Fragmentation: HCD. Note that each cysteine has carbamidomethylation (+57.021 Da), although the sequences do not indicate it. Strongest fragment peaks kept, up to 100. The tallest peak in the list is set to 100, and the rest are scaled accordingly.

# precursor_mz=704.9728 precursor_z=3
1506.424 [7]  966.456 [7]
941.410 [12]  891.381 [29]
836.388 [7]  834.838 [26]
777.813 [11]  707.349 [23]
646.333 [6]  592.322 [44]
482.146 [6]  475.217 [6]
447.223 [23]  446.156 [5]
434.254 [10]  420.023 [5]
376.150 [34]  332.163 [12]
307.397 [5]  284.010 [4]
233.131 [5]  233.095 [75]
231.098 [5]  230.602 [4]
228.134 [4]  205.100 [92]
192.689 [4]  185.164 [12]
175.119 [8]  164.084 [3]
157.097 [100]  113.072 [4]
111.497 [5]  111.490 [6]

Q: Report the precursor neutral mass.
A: 2111.897 Da, found by subtracting 1.00728 from the m/z and multiplying the difference by 3.

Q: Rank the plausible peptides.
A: TMVINSEDEEEEDGTMKR (99%)

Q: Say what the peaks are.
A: y1 (175.119) | a2 (205.100) | int IN (228.134) | b2 (233.095) | b3 (332.163) | y3 (434.254) | y5 (592.322) | y6 (707.349) | y13++ (777.813) | y14++ (834.838) | y7 (836.388) | y15++ (891.381)

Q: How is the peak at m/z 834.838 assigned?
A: Identity of m/z 834.838: y14++ - the last 14 residues (NSEDEEEEDGTMKR), charge 2+.

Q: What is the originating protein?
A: Serine/threonine-protein kinase 3 (STK3, Q13188), residues 364 to 381.